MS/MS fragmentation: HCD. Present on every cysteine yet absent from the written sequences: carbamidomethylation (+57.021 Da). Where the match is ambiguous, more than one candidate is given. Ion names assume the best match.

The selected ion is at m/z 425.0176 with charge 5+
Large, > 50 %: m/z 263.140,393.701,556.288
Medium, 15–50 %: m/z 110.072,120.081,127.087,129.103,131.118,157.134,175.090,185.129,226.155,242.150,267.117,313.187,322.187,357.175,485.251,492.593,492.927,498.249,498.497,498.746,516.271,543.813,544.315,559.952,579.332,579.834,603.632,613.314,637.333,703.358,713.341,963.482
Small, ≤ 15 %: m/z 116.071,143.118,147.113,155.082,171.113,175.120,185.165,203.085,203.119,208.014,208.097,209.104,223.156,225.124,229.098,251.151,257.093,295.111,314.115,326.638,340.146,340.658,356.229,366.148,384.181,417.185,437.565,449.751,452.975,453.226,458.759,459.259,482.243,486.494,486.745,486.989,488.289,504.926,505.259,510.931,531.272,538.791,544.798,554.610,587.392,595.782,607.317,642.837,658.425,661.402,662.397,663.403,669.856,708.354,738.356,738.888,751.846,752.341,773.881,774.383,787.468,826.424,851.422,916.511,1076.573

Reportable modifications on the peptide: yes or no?
No, none to report.

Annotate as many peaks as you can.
{"y2": 263.14, "y4": 488.29, "y10(2+)": 613.31, "y11(2+)": 669.86, "y12(3+)": 492.59, "y13(3+)": 516.27, "y14(3+)": 559.95, "y15(3+)": 603.63, "b2": 242.15, "b3": 313.19, "b2-17": 225.12, "int. MAH": 340.15, "int. MAHL": 453.23, "immonium H": 110.07, "immonium F": 120.08, "y12(3+) iso1": 492.93}

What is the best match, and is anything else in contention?
LQAMMAHLHMRPSEPKPF (almost certain)
Looks chimeric with: M(ox)FAYFR/2 at m/z 425.70, with y1 175.12, b2 295.11, y2 322.19, b3 366.15, y3 485.25, y4 556.29, y5 703.36